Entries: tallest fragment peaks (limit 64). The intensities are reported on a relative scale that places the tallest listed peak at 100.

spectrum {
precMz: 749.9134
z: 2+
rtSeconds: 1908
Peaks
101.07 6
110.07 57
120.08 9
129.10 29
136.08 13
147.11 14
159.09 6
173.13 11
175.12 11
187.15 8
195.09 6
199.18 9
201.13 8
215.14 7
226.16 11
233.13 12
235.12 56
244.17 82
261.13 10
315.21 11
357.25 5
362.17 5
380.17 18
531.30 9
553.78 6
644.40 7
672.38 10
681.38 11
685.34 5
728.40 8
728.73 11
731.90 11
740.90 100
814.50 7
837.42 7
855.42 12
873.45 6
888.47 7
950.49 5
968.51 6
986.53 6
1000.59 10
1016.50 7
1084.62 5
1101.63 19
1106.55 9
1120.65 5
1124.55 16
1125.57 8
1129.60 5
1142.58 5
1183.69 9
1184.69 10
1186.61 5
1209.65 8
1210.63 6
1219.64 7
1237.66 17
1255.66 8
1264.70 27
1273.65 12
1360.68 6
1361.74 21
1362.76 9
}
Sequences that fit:
- HPYTWGLLSSLPK 99%
Modifications: none; Intensity explained: 73%; Cleavages seen: 10 of 12; Protein match: ABC transporter (DEACI_2836, A0A8S0VXQ4); Protein positions: 249-261; Measured neutral mass: 1497.812 Da
Peak labels:
mz,ion
147.11,y1 +K
244.17,y2 +P
357.25,y3 +L
531.30,y5 +SS
644.40,y6 +L
814.50,y8 +GL
1000.59,y9 +W
1101.63,y10 +T
1264.70,y11 +Y
1361.74,y12 +P
681.38,y12^2
235.12,b2 +HP
855.42,b7
968.51,b8 +L
1142.58,b10 +SS
1255.66,b11 +L
129.10,y1-H2O
226.16,y2-H2O
1084.62,y10-NH3
672.38,y12-H2O^2
380.17,b3-H2O
837.42,b7-H2O
950.49,b8-H2O
1124.55,b10-H2O
1237.66,b11-H2O
740.90,parent-H2O^2
173.13,internal-LS-CO
201.13,internal-LS
233.13,internal-PY-CO
261.13,internal-PY
362.17,internal-PYT
110.07,immonium H
136.08,immonium Y
159.09,immonium W

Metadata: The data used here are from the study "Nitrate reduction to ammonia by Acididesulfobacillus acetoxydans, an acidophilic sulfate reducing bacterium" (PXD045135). Organism of origin: Acididesulfobacillus acetoxydans. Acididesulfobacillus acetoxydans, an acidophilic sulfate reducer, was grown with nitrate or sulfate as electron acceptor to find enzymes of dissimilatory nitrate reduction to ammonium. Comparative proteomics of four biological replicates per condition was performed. Sample conditions: strain: DSM 29876; material: cells; medium: anoxic basal medium with glycerol and yeast extract; time: mid-exponential phase; treatment: nitrate as electron acceptor (20 mM nitrate). The sample was digested using trypsin. Setup: Orbitrap Exploris 480, HCD.